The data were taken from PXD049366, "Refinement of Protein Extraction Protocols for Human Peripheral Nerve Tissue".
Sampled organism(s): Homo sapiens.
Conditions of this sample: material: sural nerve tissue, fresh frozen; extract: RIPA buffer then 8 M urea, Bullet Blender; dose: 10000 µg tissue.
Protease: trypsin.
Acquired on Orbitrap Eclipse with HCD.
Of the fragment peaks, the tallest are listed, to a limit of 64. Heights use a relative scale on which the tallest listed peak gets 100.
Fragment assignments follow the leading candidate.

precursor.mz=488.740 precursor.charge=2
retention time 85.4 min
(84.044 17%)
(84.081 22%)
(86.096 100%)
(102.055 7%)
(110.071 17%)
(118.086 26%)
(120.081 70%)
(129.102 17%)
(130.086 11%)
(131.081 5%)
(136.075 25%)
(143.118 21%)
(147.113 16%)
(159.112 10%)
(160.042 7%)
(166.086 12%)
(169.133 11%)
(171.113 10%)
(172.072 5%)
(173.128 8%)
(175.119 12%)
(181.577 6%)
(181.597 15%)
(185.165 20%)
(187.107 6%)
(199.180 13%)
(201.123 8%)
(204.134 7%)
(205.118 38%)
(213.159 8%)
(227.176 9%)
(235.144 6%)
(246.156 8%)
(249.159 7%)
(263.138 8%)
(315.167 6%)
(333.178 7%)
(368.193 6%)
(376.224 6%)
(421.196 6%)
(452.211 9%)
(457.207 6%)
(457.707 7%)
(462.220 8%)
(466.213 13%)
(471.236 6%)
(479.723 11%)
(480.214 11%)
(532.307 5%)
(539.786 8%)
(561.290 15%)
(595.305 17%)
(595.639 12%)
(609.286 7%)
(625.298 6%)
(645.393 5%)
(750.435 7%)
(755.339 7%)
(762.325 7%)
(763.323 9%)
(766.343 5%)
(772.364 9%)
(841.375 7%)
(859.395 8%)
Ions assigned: 118.09 (y1), 205.12 (y2), 609.29 (y6), 172.07 (b2), 368.19 (b4), 625.30 (b7), 772.36 (b8), 859.40 (b9), 187.11 (y2-H2O), 480.21 (b5-NH3), 755.34 (b8-NH3), 841.38 (b9-H2O), 84.04 (imm E-H2O), 102.06 (imm E), 120.08 (imm F)
Rank 1: NGPVEGAFSV, probability 99%
PTMs: none
Theoretical neutral mass: 975.4662 Da
Share of listed intensity explained: 28%
Backbone bonds with an ion: 5 of 9
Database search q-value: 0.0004
Source protein: Cathepsin B (CTSB, P07858)
Residues: 246-255
Observed mass: 975.465 Da
Specificity: one end was not made by the enzyme
Residues the ladder does not order: N1-G2, P3-V4, E5-A7